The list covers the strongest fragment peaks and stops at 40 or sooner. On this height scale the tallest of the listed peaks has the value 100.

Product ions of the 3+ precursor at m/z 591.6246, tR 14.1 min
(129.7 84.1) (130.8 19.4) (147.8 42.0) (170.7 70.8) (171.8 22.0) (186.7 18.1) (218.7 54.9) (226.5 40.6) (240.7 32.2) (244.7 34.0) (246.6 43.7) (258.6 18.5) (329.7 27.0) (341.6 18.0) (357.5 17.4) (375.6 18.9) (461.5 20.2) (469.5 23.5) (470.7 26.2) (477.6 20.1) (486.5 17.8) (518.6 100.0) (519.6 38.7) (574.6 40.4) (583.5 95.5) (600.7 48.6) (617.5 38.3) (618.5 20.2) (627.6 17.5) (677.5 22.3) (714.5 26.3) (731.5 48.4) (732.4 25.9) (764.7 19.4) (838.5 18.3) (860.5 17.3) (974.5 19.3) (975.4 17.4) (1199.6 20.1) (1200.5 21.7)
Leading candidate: NMEKAPQNENVGSQVK
Probability: 99%
Lower-ranked matches: -
Formula: C72H121N23O27S; Calculated mass: 1771.8523 Da; Precursor error: -0.2 ppm; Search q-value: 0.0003; Order not fixed by the main ion series: N1-E3, K4-A5, P6-Q7, S13-Q14, V15-K16
Peaks accounted for: 246.6 y(2), 375.6 b(3), 461.5 y(4), 486.5 b(4)-NH3, 518.6 y(5), 519.6 y(5) isotope, 574.6 b(5), 600.7 y(11)++, 617.5 y(6), 618.5 y(6) isotope, 714.5 y(7)-NH3, 731.5 y(7), 732.4 y(7) isotope, 764.7 b(14)++ or y(14)++, 860.5 y(8), 974.5 y(9)

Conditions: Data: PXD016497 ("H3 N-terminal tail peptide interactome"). Organism: Xenopus laevis. Sample details: material: egg extract; extract: biotinylated H3.3 N-terminal tail peptide pull-down, streptavidin beads. Protease for the digest: trypsin. These are HCD spectra acquired on Orbitrap Fusion. Expect fragment mass errors of up to 0.5 m/z.